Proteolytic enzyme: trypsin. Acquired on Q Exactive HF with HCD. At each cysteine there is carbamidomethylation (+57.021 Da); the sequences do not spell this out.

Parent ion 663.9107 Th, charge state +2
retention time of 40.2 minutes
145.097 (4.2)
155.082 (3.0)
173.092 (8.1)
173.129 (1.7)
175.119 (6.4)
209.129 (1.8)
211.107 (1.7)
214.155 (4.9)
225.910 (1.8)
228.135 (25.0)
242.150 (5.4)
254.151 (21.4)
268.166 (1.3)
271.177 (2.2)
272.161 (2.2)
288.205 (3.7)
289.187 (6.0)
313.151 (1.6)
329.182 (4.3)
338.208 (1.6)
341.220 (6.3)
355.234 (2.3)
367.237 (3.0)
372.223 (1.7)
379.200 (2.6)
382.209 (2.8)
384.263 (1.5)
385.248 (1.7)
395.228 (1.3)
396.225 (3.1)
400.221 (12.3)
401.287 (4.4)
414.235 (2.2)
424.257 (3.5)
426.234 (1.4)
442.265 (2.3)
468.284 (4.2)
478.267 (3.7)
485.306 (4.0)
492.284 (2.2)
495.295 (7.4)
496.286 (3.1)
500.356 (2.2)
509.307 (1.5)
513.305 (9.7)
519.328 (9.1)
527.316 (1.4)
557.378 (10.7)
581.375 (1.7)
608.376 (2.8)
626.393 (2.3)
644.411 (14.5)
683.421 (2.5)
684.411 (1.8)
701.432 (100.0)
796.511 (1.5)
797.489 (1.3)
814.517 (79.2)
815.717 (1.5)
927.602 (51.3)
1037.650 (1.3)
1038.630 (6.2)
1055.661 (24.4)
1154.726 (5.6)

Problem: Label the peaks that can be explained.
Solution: {"y1 +R": 175.119, "y2 +L": 288.205, "y3 +I": 401.287, "y4 +V": 500.356, "y5 +G": 557.378, "y6 +S": 644.411, "y7 +G": 701.432, "y8 +L": 814.517, "y9 +L": 927.602, "y10 +Q": 1055.661, "y11 +V": 1154.726, "b2 +AT": 173.092, "b3 +V": 272.161, "b4 +Q": 400.221, "b5 +L": 513.305, "b6 +L": 626.393, "y2-NH3": 271.177, "y3-NH3": 384.263, "y7-NH3": 684.411, "y8-H2O": 796.511, "y8-NH3": 797.489, "y10-H2O": 1037.650, "y10-NH3": 1038.630, "y10-H2O²⁺": 519.328, "b2-H2O": 155.082, "b3-H2O": 254.151, "b4-H2O": 382.209, "b5-H2O": 495.295, "b6-H2O": 608.376, "a2": 145.097, "a4": 372.223, "a5": 485.306, "int QL-CO": 214.155, "int VQ": 228.135, "int QL": 242.150, "int TVQ": 329.182, "int VQL": 341.220, "int QLL": 355.234, "int TVQL": 442.265}

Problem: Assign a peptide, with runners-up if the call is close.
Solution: ATVQLLGSGVILR
How sure: confident, 99%
Lower-ranked matches: nothing close